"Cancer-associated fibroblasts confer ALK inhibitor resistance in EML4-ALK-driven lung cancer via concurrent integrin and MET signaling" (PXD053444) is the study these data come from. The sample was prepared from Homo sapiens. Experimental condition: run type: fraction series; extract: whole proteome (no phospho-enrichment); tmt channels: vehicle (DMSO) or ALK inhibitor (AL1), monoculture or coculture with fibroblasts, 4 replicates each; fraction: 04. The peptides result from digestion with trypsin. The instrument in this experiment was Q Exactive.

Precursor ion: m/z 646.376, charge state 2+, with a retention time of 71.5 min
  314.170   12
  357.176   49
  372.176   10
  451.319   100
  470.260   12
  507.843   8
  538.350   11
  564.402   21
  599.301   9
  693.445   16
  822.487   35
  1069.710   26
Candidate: QDILEEIK[+304.2071] - 0.99
Calculated mass: 1290.7356 Da; Taxon: Homo sapiens; Residues whose order the peaks leave open: Q1-I3
Peak assignments:
  451.319 y1 +K[+304.2071]
  564.402 y2 +I
  693.445 y3 +E
  822.487 y4 +E
  357.176 b3 +QDI
  470.260 b4 +L
  599.301 b5 +E
  372.176 LEE internal